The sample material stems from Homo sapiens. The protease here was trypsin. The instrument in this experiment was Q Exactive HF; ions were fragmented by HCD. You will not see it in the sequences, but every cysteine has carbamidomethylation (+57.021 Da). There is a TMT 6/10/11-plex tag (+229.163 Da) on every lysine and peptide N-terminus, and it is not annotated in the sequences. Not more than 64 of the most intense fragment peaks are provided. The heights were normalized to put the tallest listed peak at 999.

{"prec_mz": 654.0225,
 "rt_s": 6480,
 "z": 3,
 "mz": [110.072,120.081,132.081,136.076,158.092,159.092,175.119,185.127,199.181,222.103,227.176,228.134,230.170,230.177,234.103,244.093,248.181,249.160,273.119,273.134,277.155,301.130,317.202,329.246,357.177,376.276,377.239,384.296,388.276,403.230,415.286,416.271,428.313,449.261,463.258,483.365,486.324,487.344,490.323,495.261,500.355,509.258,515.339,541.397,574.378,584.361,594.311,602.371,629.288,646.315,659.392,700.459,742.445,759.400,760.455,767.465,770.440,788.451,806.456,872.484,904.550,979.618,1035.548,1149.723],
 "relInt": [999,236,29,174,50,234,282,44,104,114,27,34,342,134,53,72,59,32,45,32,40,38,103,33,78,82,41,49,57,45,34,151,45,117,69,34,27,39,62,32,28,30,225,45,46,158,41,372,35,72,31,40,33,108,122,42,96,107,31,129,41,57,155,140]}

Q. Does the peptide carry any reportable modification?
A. No, none.

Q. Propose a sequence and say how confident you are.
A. SVVSWHYLINEIDR (0.99)

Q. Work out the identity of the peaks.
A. {"H immonium": 110.072, "Y immonium": 136.076, "y1-NH3": 158.092, "W immonium": 159.092, "y1": 175.119, "int. LI-CO": 199.181, "int. LI": 227.176, "int. IN": 228.134, "whole tag": 230.170, "int. NE": 244.093, "int. YL-CO": 249.160, "y2-NH3": 273.119, "int. HY-CO": 273.134, "int. YL": 277.155, "int. HY": 301.130, "b1": 317.202, "int. INE": 357.177, "a2": 388.276, "y3": 403.230, "b2": 416.271, "b6^2": 463.258, "a3": 487.344, "b3": 515.339, "a4": 574.378, "b4-H2O": 584.361, "b4": 602.371, "y5-NH3": 629.288, "y5": 646.315, "y6": 759.400, "a5": 760.455, "b5-H2O": 770.440, "b5": 788.451, "y7": 872.484, "y8": 1035.548}

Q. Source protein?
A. Dystonin (DST, Q03001), residues 975 to 988.

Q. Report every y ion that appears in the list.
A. y1, y3, y5, y6, y7 and y8.

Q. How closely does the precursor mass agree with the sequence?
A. Since the calculated m/z is 654.0212, the error works out to +2.0 ppm.